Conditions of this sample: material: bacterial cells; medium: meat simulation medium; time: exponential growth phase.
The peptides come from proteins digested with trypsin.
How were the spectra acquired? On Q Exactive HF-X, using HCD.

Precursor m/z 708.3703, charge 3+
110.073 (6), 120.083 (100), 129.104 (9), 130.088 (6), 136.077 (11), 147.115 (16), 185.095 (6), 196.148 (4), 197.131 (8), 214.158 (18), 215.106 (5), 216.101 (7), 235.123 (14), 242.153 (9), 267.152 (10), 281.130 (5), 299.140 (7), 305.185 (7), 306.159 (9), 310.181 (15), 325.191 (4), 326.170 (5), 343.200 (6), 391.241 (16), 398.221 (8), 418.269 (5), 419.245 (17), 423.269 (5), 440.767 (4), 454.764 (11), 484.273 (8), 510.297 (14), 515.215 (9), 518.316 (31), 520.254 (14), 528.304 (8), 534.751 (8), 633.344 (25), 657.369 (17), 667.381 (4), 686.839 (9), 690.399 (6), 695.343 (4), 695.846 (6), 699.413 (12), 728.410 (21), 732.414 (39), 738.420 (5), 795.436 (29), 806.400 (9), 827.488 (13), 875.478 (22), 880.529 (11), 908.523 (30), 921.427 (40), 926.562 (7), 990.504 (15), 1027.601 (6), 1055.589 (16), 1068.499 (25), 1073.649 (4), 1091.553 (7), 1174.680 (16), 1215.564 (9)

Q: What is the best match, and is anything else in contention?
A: WRPQVAGIFFN[+0.9840]GDSELSAK
Match probability: 0.98

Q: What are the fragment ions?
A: 120.08 [immonium F]; 921.43 [y9]; 908.52 [b8]; 795.44 [b7]; 1068.50 [y10]; 1055.59 [b9]; 147.12 [y1]; 880.53 [a8]; 454.76 [b8++]; 242.15 [int. AGI]; 806.40 [y8]; 129.10 [y1-H2O]; 1215.56 [y11]; 528.30 [b9++]; 534.75 [y10++]; 398.22 [b7++]; 305.19 [y3]; 130.09 [y1-NH3]; 1027.60 [a9]; 418.27 [y4]; 738.42 [b6]; 325.19 [b5-H2O++]; 667.38 [b5]

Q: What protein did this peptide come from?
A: Phosphoesterase (C122C_0441, A0ABP2B7D1, Leuconostoc gasicomitatum), residues 24 to 42.